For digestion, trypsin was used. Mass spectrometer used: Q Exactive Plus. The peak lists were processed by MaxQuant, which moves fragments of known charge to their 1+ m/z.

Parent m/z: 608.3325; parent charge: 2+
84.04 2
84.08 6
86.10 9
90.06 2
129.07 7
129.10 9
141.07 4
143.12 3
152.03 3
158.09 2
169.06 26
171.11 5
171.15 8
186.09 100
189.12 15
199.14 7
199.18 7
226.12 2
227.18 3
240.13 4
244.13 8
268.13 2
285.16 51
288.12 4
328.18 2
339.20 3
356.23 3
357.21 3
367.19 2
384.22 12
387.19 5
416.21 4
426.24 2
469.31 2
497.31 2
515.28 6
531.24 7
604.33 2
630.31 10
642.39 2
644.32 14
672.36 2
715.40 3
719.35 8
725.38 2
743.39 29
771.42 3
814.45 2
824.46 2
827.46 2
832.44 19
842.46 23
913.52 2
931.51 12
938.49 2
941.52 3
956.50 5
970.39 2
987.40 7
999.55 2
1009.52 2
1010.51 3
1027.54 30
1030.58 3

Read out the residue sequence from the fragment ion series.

A neutral mass of 1214.650 Da follows from the precursor at m/z 608.3325 with charge 2+.

From a start of water plus a proton (19.018), the y ions read from the C-terminal end:
y1 90.06: +71.04 = A
y2 189.12: +99.06 = V
y 604.33: +415.21 = a gap (residues unknown)
y 719.35: +115.02 = D
y 832.44: +113.09 = L/I
y 931.51: +99.07 = V
y 1030.58: +99.07 = V
Intact peptide (MH+) less the final y ion: 185.08 = possibly A + N, or G + Q

Start at 1.007 (a proton) and follow the b series from the N-terminus:
b2 186.09: +185.08 = possibly A + N, or G + Q
b3 285.16: +99.07 = V
b4 384.22: +99.06 = V
b5 497.31: +113.09 = L/I
b 827.46: +330.15 = a gap (residues unknown)
b 956.50: +129.04 = E
b 1027.54: +71.04 = A
Remaining mass between the last b ion and MH+ - H2O: 170.11 = possibly A + V, or G + L/I

Given the precursor mass, the b ion at 827.46 and the y ion at 604.33 break bonds that are 215.13 apart: possibly K + S

Combined: (185.08 Da)VVLD(215.13 Da)EAVA. These steps give only the mass of each gap. I and L are not distinguished.

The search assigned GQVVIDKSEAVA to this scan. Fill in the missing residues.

- GQ: calculated 185.080, observed 185.08
- KS: calculated 215.127, observed 215.13
The peptide's calculated mass is 1214.651 Da.

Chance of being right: 99%
Ions assigned: y_1 = 90.06, y_2 = 189.12, y_6 = 604.33, y_7 = 719.35, y_8 = 832.44, y_9 = 931.51, y_10 = 1030.58, b_2 = 186.09, b_3 = 285.16, b_4 = 384.22, b_5 = 497.31, b_8 = 827.46, b_9 = 956.50, b_10 = 1027.54, y_2-H2O = 171.11, b_2-NH3 = 169.06, b_3-NH3 = 268.13, b_4-NH3 = 367.19, b_9-H2O = 938.49, b_10-H2O = 1009.52, b_10-NH3 = 1010.51, a_2 = 158.09, a_4 = 356.23, a_5 = 469.31, a_10 = 999.55, int(VV-CO) = 171.15, int(VV) = 199.14, int(DK) = 244.13, int(SEA) = 288.12, int(VID) = 328.18, int(IDK) = 357.21, int(SEAV) = 387.19, int(KSEA) = 416.21, imm E-H2O = 84.04, imm K-NH3 = 84.08, imm L/I = 86.10